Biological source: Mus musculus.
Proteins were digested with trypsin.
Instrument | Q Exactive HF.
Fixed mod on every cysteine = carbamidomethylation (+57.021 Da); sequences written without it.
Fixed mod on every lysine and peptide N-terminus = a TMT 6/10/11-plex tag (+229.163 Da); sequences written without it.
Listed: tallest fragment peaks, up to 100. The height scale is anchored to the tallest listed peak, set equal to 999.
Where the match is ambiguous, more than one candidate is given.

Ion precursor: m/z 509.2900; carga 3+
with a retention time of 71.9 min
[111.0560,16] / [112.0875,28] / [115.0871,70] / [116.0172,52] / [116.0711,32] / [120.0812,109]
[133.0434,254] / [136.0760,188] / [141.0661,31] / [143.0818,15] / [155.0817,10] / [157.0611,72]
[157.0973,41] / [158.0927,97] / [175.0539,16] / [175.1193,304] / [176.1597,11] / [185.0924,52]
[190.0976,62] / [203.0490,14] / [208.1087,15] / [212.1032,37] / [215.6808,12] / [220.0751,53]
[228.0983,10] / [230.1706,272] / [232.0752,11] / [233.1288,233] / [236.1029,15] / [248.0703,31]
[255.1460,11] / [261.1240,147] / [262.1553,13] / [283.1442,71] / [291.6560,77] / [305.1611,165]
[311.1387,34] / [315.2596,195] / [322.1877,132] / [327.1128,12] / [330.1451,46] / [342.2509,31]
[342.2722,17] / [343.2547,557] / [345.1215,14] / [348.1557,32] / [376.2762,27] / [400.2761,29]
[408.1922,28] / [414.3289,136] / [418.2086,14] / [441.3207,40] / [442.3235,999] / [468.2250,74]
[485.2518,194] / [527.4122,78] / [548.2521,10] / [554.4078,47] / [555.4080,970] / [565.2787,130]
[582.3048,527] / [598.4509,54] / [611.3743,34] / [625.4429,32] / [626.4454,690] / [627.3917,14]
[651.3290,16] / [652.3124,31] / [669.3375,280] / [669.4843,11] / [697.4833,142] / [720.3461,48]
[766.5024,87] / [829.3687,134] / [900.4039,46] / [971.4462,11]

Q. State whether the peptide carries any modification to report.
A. No, none.

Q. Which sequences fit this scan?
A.
  LVLAACSPYFR [0.90]

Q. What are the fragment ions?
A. immonium R-NH3 = 112.0875, internal-AA-CO = 115.0871, immonium F = 120.0812, immonium C(cam) = 133.0434, immonium Y = 136.0760, internal-AA = 143.0818, internal-SP-CO = 157.0973, y1-NH3 = 158.0927, y1 = 175.1193, internal-SP = 185.0924, internal-CS-CO = 220.0751, cleaved tag = 230.1706, internal-AC = 232.0752, internal-PY-CO = 233.1288, internal-CS = 248.0703, internal-PY = 261.1240, y4-NH3(2+) = 283.1442, y4(2+) = 291.6560, y2-NH3 = 305.1611, internal-YF = 311.1387, a1 = 315.2596, y2 = 322.1877, internal-CSP-H2O = 327.1128, internal-SPY-H2O = 330.1451, b1 = 343.2547, internal-CSP = 345.1215, internal-SPY = 348.1557, internal-PYF = 408.1922, a2 = 414.3289, b2 = 442.3235, y3-NH3 = 468.2250, y3 = 485.2518, a3 = 527.4122, b3 = 555.4080, y4-NH3 = 565.2787, y4 = 582.3048, a4 = 598.4509, b4 = 626.4454, y5-H2O = 651.3290, y5-NH3 = 652.3124, y5 = 669.3375, a5 = 669.4843, b5 = 697.4833, y6 = 829.3687, y7 = 900.4039, y8 = 971.4462

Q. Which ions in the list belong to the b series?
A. b1, b2, b3, b4 and b5.

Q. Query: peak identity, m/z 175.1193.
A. m/z: 175.1193 | Ion: y1 | Description: the last residue (R), charge 1+